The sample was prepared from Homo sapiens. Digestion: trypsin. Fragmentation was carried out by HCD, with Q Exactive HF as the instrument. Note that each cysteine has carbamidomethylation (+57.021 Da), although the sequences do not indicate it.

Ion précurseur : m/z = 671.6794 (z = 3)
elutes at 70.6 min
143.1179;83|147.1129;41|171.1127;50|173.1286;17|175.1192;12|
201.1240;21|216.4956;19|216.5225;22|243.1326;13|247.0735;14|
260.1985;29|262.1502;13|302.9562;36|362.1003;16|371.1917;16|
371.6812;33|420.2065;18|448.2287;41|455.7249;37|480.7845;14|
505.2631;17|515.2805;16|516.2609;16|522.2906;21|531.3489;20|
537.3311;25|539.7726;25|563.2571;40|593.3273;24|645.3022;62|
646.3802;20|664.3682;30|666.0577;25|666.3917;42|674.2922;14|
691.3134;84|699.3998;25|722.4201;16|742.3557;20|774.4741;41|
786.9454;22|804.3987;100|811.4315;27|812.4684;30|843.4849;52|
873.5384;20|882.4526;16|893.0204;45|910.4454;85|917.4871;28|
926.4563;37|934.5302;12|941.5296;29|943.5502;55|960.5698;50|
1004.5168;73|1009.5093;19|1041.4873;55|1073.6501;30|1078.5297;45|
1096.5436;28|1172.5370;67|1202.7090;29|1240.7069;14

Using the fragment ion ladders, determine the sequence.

In neutral form, the 3+ precursor at m/z 671.6794 has a mass of 2012.016 Da.

y ladder as read from the C-terminus, with water plus a proton (19.018) as the base:
y1 175.1192: +156.1014 = R
y2 262.1502: +87.0310 = S
y3 448.2287: +186.0785 = W
y4 563.2571: +115.0284 = D
y5 691.3134: +128.0563 = Q
y6 804.3987: +113.0853 = L/I
y7 917.4871: +113.0884 = L/I
y8 1004.5168: +87.0297 = S
Beyond the last y ion, up to the whole peptide (MH+): 1008.51 = a gap that this step does not resolve

The b series is read from the N-terminus and starts from a proton (1.007):
b? 516.2609: +515.2536 = a gap that this step does not resolve
b? 645.3022: +129.0413 = E
b? 742.3557: +97.0535 = P
b? 910.4454: +168.0897 = possibly A + P
b? 1009.5093: +99.0639 = V
b? 1096.5436: +87.0343 = S

Putting the steps together: [515.2536]EP[168.0897]VSLLQDWSR. This is not a full sequence. Any L could be I.

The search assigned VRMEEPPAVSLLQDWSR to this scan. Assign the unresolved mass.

Gap 515.2536 -> VRME (515.253)
Gap 168.0897 -> PA (168.090)
The peptide's calculated mass is 2012.015 Da.

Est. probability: 0.99
Peak labels: 175.1192 y1, 262.1502 y2, 371.6812 b6^2, 420.2065 b7^2, 448.2287 y3, 455.7249 b8^2, 505.2631 b9^2, 516.2609 b4, 539.7726 b10-18^2, 563.2571 y4, 645.3022 b5, 674.2922 y5-17, 691.3134 y5, 742.3557 b6, 804.3987 y6, 882.4526 a8, 910.4454 b8, 917.4871 y7, 1004.5168 y8, 1009.5093 b9, 1078.5297 b10-18, 1096.5436 b10
Likely co-fragmented peptide: KTVLEQLELSVKDGTILK, 3+, precursor 672.06. Ions: 147.1129 y1, 260.1985 y2, 531.3489 y5, 646.3802 y6, 699.3998 b6, 774.4741 y7, 873.5384 y8, 941.5296 b8, 960.5698 y9, 1073.6501 y10, 1240.7069 b11